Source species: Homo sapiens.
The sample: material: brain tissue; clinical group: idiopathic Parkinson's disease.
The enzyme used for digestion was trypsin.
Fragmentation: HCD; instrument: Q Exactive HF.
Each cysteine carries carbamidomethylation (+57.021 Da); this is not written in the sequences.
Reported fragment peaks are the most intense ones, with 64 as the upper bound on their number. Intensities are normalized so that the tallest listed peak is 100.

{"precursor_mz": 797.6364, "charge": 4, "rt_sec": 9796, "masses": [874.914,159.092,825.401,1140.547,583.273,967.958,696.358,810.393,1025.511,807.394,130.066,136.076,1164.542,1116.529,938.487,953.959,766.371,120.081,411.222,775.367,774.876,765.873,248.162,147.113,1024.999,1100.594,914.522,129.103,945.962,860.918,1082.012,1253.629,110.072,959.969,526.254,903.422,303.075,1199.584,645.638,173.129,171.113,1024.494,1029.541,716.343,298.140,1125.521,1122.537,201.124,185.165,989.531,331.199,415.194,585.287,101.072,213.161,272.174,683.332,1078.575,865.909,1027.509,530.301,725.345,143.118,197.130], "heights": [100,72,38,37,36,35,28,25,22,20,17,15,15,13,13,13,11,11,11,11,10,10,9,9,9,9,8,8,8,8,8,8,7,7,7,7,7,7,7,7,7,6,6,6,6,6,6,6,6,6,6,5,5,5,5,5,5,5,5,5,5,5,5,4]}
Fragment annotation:
874.914,b16^2+
159.092,imm(W)
825.401,y7
1140.547,y10
583.273,y5
967.958,b17^2+
696.358,y6
810.393,b15^2+
1025.511,y9
807.394,b7
136.076,imm(Y)
1164.542,b10
1116.529,b20-H2O^2+
938.487,y8
766.371,b14-NH3^2+
411.222,y3
775.367,y20^3+
774.876,b14^2+
765.873,b14-H2O^2+
248.162,y2
147.113,y1
1024.999,b18^2+ 13C
129.103,y1-H2O
860.918,y15-H2O^2+
1082.012,b19^2+
1253.629,y11
110.072,imm(H)
526.254,y4
645.638,b17^3+
173.129,SI-CO internal
171.113,IG internal
1024.494,b18^2+
716.343,b13-H2O^2+
1125.521,b20^2+
1122.537,y10-H2O
201.124,SI internal
585.287,PTSVAE internal
683.332,b18^3+
865.909,b16-H2O^2+
725.345,b13^2+
143.118,IG-CO internal
Leading candidate: MRPIGHDGYHPTSVAEWLDSIELGDYTK (0.99)
Mods: none
Chemical formula: C142H211N37O45S
Calculated mass: 3186.5080 Da
Error: +2.6 ppm
Share of listed intensity explained: 80%
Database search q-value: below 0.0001
Source protein: Ankyrin repeat and sterile alpha motif domain-containing protein 1B (ANKS1B, Q7Z6G8)
Location: 876-903
Precursor neutral mass: 3186.516 Da
Order not shown by the fragments: M1-D7, Y9-H10, P11-S13